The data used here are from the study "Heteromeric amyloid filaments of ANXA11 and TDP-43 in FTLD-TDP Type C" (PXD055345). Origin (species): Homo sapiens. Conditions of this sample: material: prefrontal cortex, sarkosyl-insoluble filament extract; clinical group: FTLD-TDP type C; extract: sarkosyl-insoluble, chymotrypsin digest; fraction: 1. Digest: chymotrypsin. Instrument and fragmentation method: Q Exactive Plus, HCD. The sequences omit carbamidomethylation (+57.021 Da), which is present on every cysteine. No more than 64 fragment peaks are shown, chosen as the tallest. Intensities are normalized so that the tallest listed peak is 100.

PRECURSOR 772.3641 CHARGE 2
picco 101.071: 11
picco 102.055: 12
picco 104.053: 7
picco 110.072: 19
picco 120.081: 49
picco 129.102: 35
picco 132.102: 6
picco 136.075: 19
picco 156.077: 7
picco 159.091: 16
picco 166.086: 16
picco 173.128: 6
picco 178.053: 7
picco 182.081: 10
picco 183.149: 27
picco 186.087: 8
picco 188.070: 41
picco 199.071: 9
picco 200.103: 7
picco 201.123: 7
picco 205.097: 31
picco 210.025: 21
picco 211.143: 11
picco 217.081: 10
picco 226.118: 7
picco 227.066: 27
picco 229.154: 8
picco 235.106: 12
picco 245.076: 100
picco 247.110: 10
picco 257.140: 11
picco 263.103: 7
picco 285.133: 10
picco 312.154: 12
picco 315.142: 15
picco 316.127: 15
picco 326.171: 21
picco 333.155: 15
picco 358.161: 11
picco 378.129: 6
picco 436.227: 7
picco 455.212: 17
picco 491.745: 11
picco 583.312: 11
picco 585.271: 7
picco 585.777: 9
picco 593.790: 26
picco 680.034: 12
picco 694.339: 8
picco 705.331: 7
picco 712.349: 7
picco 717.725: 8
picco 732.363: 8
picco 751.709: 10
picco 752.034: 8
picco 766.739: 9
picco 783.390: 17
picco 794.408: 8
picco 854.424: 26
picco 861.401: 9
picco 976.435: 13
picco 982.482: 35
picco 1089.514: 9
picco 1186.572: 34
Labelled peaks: 205.097: y1 | 333.155: y2 | 732.363: y6 | 861.401: y7 | 976.435: y8 | 1089.514: y9 | 1186.572: y10 | 593.790: y10^2 | 245.076: b2 | 358.161: b3 | 455.212: b4 | 315.142: y2-H2O | 316.127: y2-NH3 | 585.271: y10-NH3^2 | 227.066: b2-H2O | 102.055: a1 | 217.081: a2 | 326.171: internal DIP | 712.349: internal PLDEKE | 101.071: immonium Q | 159.091: immonium W | 585.777: y10-NH3^2+i
Best hit: EDIPLDEKEAAQW
ID confidence: confident
Alternative assignments: nothing close
Mods: none; Theoretical neutral mass: 1542.7202 Da; Matched intensity: 42%; Bond coverage: 8 of 12; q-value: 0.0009; Protein match: 1-acyl-sn-glycerol-3-phosphate acyltransferase gamma (AGPAT3, Q9NRZ7); Organism: Homo sapiens; Residues the ladder does not order: E1-D2, K8-A11